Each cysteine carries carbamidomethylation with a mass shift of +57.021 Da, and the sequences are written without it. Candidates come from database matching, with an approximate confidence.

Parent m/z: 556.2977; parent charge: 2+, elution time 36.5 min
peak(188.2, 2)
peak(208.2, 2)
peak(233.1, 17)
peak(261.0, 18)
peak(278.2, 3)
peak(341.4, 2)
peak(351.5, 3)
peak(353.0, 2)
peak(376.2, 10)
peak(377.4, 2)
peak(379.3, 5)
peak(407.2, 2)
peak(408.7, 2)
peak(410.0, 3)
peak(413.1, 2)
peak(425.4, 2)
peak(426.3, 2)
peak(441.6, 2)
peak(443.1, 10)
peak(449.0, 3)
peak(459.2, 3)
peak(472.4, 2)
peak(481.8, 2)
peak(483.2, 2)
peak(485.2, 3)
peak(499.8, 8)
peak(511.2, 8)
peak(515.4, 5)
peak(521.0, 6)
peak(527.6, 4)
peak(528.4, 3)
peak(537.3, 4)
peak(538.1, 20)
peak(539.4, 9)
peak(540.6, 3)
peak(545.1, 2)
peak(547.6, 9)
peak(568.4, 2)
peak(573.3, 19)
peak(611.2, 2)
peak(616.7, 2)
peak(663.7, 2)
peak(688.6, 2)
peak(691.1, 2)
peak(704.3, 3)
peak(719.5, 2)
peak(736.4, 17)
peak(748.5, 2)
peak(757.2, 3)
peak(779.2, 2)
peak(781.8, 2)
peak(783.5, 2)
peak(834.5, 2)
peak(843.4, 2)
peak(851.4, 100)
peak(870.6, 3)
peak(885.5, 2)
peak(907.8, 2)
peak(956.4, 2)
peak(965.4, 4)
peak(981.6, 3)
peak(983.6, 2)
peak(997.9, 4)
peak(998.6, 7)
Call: LFDYPVVMK
ID confidence: confident
Formula: C54H82N10O13S
Share of listed intensity explained: 59%
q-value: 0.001
Order taken from the database: P5-V7
Peak annotations: 233.1 a_2, 261.0 b_2 or y_2-NH3, 278.2 y_2, 376.2 b_3, 426.3 y_7^2+, 459.2 y_4-NH3, 499.8 y_8^2+, 511.2 a_4, 547.6 precursor-H2O^2+, 573.3 y_5, 736.4 y_6, 851.4 y_7, 965.4 b_8, 998.6 y_8

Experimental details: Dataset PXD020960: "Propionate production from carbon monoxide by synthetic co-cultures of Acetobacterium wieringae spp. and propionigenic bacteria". Organisms in this study: Acetobacterium wieringae and Anaerotignum neopropionicum DSM 3847. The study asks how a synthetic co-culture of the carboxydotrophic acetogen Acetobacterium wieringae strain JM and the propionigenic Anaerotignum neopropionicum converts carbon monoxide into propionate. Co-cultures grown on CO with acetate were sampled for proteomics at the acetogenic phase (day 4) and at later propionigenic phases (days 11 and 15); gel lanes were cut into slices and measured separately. Experimental condition: strain: Acetobacterium wieringae strain JM + Anaerotignum neopropionicum DSM 3847; material: cell pellet; treatment: carbon monoxide with 20 mM acetate; medium: basal medium with 1 mM formate, 0.1 g/L yeast extract, 20 mM acetate, CO/N2/CO2 (50:30:20) headspace; time: day 15; extract: SDS lysate, in-gel trypsin digest; fraction: gel slice 1. Proteins were digested with trypsin. Fragmentation by CID; spectra measured on LTQ Orbitrap. Fragment masses are of low resolution, good to about 0.5 m/z.